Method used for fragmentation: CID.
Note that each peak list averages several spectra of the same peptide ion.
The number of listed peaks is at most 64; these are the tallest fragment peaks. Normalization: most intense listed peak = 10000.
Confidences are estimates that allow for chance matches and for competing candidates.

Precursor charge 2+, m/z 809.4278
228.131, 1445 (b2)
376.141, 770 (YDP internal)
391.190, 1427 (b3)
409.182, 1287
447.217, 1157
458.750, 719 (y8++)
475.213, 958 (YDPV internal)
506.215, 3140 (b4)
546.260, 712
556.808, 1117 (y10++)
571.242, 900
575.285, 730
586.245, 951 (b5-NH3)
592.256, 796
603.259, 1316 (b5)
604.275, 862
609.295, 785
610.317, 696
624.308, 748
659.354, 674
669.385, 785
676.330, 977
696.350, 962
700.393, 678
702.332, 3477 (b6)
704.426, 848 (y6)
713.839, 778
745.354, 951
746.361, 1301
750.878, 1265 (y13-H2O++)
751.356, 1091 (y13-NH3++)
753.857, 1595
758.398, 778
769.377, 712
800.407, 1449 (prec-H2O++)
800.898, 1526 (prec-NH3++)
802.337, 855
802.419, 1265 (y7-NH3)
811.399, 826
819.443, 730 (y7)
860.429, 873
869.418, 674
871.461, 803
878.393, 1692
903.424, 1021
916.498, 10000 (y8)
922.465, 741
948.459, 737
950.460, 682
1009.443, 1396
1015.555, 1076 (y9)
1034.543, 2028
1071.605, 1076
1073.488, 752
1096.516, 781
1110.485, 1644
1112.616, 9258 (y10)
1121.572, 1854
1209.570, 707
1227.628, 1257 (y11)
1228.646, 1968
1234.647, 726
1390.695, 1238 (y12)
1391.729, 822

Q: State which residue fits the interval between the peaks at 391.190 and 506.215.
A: Gap: 115.025 | Match: aspartate (D) | Residue mass: 115.027

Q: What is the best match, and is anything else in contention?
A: VQYDPVPDILTTTR (very strong)